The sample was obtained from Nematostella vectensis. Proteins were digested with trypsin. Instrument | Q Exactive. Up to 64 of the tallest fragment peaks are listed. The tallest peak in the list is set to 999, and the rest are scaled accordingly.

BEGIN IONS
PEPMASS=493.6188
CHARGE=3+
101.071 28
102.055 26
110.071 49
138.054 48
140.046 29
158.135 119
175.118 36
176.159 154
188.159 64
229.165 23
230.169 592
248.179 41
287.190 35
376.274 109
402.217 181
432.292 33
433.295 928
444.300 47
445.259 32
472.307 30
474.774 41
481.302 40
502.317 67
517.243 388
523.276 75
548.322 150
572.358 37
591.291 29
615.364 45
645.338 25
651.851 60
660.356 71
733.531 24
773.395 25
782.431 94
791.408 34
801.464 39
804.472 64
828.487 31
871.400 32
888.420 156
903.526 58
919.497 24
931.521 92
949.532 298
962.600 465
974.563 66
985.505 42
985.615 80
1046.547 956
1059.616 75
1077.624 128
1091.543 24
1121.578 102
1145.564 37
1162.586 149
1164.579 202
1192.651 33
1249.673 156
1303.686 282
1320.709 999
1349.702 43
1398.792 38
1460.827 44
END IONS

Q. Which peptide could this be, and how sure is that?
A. [TMT6plex]-GDDGK[TMT6plex]DGK[TMT6plex] (0.99)

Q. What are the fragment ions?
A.
| m/z | ion |
|---|---|
| 230.169 | whole tag |
| 287.190 | b1 |
| 376.274 | y1 |
| 402.217 | b2 |
| 433.295 | y2 |
| 517.243 | b3 |
| 548.322 | y3 |
| 645.338 | int DDGK[TMT6plex] |
| 903.526 | a5 |
| 931.521 | b5 |
| 962.600 | y5 |
| 1046.547 | b6 |
| 1059.616 | y6-H2O |
| 1077.624 | y6 |
| 1192.651 | y7 |

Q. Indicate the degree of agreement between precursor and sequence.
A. The mass error is 0.0 ppm, as the calculated m/z is 493.6188.

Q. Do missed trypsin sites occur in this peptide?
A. 1 left uncut: after K5.

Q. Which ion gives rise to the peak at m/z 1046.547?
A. That peak, m/z 1046.547, is b6: the first 6 residues (GDDGKD), charge 1+.

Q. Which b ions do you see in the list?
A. b1, b2, b3, b5 and b6.